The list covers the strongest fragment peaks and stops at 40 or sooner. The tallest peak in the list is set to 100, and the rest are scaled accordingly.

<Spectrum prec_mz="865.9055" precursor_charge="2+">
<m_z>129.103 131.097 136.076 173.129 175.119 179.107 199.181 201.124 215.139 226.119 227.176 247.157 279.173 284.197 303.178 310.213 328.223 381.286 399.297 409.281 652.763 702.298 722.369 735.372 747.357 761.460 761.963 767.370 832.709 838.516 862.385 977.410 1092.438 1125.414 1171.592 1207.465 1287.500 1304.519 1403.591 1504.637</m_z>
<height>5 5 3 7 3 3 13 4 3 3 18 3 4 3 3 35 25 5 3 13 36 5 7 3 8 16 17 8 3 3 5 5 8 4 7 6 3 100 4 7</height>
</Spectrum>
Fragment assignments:
173.129  int(TV-CO)
175.119  y1
199.181  a2
201.124  int(TV)
215.139  int(IT)
227.176  b2
303.178  y3
310.213  b3-H2O
328.223  b3
409.281  b4-H2O
652.763  y12^2
702.298  y13^2
747.357  y7
862.385  y8
977.410  y9
1092.438  y10
1207.465  y11
1287.500  y12-NH3
1304.519  y12
1403.591  y13
1504.637  y14
What it could be:
1. LITVPDDDDNGC[+57.0215]LGAR: almost certain
Modified residues: carbamidomethylation on C12
Precursor mass error: +1.3 ppm
Matched intensity: 74%
Backbone bonds with an ion: 10 of 15
Precursor neutral mass: 1729.796 Da
Order taken from the database: N10-L13, G14-A15

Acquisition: Material from Arabidopsis thaliana was analysed. Conditions of this sample: material: aerial parts; treatment: wind 4 m/s for 5 min; genotype: MKK1-TurboID transgenic. The mass spectrometer used for acquisition was Orbitrap Fusion Lumos.